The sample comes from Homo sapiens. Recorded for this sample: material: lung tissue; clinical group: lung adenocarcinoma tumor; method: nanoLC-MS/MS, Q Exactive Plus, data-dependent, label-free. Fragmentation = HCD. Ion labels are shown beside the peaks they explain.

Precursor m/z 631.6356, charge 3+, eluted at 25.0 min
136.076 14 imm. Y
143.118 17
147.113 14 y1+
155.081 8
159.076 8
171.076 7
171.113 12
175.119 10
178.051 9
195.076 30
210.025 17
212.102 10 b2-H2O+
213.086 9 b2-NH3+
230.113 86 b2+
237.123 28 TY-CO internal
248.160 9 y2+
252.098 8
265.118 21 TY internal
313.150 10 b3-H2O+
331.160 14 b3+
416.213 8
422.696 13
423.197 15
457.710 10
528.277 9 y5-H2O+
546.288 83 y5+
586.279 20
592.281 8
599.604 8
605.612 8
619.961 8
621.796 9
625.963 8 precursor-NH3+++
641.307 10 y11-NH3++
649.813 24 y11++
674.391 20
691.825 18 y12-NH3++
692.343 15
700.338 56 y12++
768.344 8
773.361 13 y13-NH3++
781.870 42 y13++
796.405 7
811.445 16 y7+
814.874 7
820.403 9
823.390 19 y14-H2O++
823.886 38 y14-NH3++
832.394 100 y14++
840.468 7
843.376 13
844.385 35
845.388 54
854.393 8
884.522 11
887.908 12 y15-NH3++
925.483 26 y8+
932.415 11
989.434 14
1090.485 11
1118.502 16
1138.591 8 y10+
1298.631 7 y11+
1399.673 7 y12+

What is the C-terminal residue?
K, that is, lysine.

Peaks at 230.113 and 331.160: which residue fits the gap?
The gap amounts to 101.047; the matching residue is threonine (T) at residue mass 101.048.

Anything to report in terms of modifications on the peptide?
Yes, the peptide carries carbamidomethylation on C6.

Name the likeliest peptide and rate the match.
TQTYTC[Carbamidomethyl]NVNHKPSNTK
Estimated probability: 99%
Alternative assignments: none in contention

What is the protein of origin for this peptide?
Immunoglobulin heavy constant gamma 3 (IGHG3, P01860), residues 78 to 93.